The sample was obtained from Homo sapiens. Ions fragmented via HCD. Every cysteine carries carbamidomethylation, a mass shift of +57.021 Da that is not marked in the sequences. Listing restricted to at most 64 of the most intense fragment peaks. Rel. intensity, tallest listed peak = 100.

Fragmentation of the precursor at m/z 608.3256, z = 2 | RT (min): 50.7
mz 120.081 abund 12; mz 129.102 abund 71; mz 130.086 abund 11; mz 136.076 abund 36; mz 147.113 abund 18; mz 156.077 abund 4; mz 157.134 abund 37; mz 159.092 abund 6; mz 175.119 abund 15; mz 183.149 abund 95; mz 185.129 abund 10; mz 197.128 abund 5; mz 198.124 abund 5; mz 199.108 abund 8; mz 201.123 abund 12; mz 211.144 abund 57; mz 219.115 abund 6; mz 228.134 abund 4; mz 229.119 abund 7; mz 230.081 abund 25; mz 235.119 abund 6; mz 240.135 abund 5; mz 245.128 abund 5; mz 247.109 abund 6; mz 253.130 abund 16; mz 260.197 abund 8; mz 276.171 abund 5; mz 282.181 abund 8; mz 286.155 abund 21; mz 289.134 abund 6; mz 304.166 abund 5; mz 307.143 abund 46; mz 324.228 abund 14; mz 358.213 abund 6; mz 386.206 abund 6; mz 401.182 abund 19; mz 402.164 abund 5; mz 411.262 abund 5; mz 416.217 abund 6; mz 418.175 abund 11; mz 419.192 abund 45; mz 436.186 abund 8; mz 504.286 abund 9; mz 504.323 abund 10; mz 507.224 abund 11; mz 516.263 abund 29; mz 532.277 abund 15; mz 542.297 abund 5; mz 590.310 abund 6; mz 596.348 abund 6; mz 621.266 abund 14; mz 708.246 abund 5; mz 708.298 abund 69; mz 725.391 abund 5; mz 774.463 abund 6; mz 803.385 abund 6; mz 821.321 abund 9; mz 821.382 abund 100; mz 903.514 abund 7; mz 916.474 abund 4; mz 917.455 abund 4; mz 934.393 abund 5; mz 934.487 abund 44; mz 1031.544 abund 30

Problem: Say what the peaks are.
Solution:
m/z 129.10: y1-H2O
m/z 130.09: y1-NH3
m/z 147.11: y1
m/z 157.13: a2
m/z 185.13: b2
m/z 282.18: b3
m/z 289.13: y2-H2O
m/z 307.14: y2
m/z 324.23: int LPL
m/z 386.21: int LSNA
m/z 402.16: int SNAE
m/z 411.26: int PLLS
m/z 418.18: y3-H2O
m/z 436.19: y3
m/z 507.22: y4
m/z 516.26: y9²⁺
m/z 621.27: y5
m/z 708.30: y6
m/z 821.38: y7

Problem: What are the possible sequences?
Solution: ALPLLSNAECK
Conf.: near certain

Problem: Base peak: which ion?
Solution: That peak, m/z 821.382, is y7: the last 7 residues (LSNAECK), charge 1+.

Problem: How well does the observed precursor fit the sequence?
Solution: Taking 608.3237 as the calculated m/z, the error equals +3.1 ppm.